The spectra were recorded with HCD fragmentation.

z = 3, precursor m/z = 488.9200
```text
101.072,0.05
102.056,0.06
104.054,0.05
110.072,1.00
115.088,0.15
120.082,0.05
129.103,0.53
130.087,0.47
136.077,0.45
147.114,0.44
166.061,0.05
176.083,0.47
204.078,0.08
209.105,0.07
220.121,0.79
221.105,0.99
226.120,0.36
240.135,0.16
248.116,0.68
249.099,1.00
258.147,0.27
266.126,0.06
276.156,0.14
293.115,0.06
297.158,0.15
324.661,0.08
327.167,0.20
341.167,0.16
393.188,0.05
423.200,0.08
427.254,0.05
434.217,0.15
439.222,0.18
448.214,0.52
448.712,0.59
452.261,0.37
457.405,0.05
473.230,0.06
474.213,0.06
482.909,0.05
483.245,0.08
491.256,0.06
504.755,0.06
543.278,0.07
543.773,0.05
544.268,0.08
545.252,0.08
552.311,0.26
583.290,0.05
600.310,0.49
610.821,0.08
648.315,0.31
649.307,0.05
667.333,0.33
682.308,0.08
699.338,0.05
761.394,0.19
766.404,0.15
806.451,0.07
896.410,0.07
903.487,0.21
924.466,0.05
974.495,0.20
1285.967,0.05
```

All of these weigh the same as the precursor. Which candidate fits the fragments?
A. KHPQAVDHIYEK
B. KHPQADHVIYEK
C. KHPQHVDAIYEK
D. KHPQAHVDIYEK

Option D: KHPQAHVDIYEK. Looking at matched b and y ions, we get 6 for A, 6 for B, 6 for C and 8 for D.

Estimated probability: 90%
Fragment matches:
110.072	imm H
129.103	y1-18
600.310	y10^2
130.087	y1-17
136.077	imm Y
147.114	y1
667.333	y5
648.315	internal PQAHVD
258.147	y2-18
552.311	y4
974.495	y8
439.222	y3
766.404	y6
297.158	internal PQA
434.217	internal HPQA
276.156	y2
423.200	internal AHVD
491.256	internal VDIY
102.056	imm E
101.072	imm Q